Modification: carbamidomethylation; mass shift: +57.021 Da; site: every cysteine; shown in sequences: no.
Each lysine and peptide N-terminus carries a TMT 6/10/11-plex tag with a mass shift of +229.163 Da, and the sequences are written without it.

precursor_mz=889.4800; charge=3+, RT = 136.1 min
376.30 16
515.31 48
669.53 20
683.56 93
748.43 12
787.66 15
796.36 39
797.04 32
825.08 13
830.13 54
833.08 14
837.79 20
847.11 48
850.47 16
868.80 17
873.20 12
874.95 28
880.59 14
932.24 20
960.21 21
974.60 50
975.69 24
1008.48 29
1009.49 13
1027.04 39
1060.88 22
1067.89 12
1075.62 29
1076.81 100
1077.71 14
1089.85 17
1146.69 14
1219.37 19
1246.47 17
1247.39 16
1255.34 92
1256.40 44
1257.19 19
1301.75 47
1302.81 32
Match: GIDSNYEKPETPECVLK
ID confidence: 99%
Next best: -
Monoisotopic mass: 2665.4242 Da
Backbone bonds with an ion: 8 of 16
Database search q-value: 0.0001
From protein: 3'-phosphoadenosine 5'-phosphosulfate synthase 2 (Papss2, F7FL77)
Residues: 176-192
Organism: Rattus norvegicus
Marked peaks: 376.30 [y1]; 515.31 [b3]; 683.56 [b8^2+]; 748.43 [y4]; 787.66 [b10-18^2+]; 796.36 [b10^2+]; 830.13 [y10^2+]; 847.11 [b11^2+]; 960.21 [b13^2+]; 974.60 [y6]; 975.69 [y6 13C]; 1008.48 [b7]; 1009.49 [b7 13C]; 1075.62 [y7]; 1076.81 [y14^2+]; 1089.85 [b15^2+]; 1301.75 [y9]; 1302.81 [y9 13C]

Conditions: The sample was obtained from Rattus norvegicus. The sample: strain: Han Wistar (RjHan:WI); time: 12 weeks on diet; diet: CDAA and CSAA animals mixed in one TMT plex. Digestion protease: trypsin. MS instrument: Orbitrap Fusion Lumos | fragmentation: CID. Fragment masses are of low resolution, good to about 0.5 m/z.